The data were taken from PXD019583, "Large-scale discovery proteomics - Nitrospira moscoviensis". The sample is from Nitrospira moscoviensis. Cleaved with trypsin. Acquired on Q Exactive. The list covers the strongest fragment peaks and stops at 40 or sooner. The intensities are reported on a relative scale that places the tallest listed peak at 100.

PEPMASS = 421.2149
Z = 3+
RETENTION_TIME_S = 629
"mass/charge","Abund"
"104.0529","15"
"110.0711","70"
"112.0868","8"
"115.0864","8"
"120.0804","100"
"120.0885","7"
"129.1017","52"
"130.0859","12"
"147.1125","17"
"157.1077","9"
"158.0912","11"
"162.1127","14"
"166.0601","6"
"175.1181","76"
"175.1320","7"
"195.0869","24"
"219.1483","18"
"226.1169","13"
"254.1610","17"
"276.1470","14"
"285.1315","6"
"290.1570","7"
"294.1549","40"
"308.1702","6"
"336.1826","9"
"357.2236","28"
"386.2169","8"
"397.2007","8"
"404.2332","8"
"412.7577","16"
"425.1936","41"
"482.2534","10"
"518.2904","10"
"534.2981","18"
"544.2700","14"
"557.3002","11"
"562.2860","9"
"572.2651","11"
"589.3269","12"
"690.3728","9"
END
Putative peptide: HGVMFTANKEK
How sure: 0.99
Also possible: nothing close
Calculated mass: 1260.6285 Da
Intensity explained: 57%
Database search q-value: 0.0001
From protein: Putative octaheme cytochrome c (NITMOv2_1281, A0A0K2GA08)
Residues: 249-259
Organism: Nitrospira moscoviensis
What each peak is: 104.0529 is Imm-M, 110.0711 is Imm-H, 120.0804 is Imm-F, 129.1017 is y1-H2O+, 130.0859 is y1-NH3+, 147.1125 is y1+, 195.0869 is b2+, 276.1470 is b3-H2O+, 294.1549 is b3+, 397.2007 is a4+, 425.1936 is b4+, 518.2904 is y4+, 544.2700 is a5+, 572.2651 is b5+, 589.3269 is y5+, 690.3728 is y6+